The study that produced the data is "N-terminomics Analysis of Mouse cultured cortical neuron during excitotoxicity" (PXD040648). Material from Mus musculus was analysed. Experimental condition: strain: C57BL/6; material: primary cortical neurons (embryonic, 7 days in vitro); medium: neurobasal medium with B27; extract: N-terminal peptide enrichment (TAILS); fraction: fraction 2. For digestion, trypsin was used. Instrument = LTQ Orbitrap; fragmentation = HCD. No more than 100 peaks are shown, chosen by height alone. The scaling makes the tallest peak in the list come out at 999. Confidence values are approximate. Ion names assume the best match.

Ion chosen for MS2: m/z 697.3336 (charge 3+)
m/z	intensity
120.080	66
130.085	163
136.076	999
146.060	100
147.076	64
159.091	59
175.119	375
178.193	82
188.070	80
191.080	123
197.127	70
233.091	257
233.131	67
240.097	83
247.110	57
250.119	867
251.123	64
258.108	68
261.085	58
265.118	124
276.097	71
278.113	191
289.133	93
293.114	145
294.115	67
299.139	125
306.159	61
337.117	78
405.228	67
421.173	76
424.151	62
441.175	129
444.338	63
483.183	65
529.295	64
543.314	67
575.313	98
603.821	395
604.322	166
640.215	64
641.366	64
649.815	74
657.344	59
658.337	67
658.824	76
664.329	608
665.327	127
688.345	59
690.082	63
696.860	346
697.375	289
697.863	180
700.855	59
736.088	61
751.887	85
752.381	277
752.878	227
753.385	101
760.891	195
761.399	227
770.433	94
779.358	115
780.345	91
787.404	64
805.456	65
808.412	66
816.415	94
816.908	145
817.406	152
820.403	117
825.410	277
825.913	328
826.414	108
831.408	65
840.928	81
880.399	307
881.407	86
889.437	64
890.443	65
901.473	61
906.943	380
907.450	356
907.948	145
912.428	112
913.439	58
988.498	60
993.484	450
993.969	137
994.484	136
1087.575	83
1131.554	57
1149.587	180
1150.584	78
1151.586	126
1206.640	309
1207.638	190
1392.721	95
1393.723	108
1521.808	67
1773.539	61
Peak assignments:
- 136.076: Imm-Y
- 159.091: Imm-W
- 175.119: y1+
- 240.097: int(EQ-H2O)
- 250.119: a2+
- 251.123: a2+ isotope
- 258.108: int(EQ)
- 261.085: b2-NH3+
- 265.118: int(YE-CO)
- 278.113: b2+
- 289.133: y2-NH3+
- 293.114: int(YE)
- 294.115: int(YE) isotope
- 306.159: y2+
- 405.228: y3+
- 421.173: int(YEQ)
- 424.151: b3-NH3+
- 441.175: b3+
- 575.313: y9++
- 603.821: y10++
- 604.322: y10++ isotope
- 664.329: y5+
- 665.327: y5+ isotope
- 688.345: y11-NH3++
- 751.887: y12-H2O++
- 752.381: y12-NH3++
- 752.878: y12-NH3++ isotope
- 753.385: y12-NH3++ 2nd isotope
- 760.891: y12++
- 761.399: y12++ isotope
- 779.358: y6+
- 816.415: y13-H2O++
- 816.908: y13-NH3++
- 817.406: y13-NH3++ isotope
- 825.410: y13++
- 825.913: y13++ isotope
- 826.414: y13++ 2nd isotope
- 880.399: y7+
- 881.407: y7+ isotope
- 906.943: y14++
- 907.450: y14++ isotope
- 907.948: y14++ 2nd isotope
- 993.484: y8+
- 994.484: y8+ isotope
- 1206.640: y10+
- 1207.638: y10+ isotope
- 1392.721: y11+
- 1393.723: y11+ isotope
Interpretation: NYYEQWGK(+28.03)LTDC(+57.02)VVMR, 0.90
Molecular formula: C93H140N24O27S2
Error: +1.4 ppm
Explained intensity: 67%
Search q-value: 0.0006
Protein match: Heterogeneous nuclear ribonucleoproteins A2/B1 (Hnrnpa2b1, O88569)
Location: 39-54
Observed mass: 2088.979 Da
Order not fixed by the main ion series: N1-Y2, C12-V13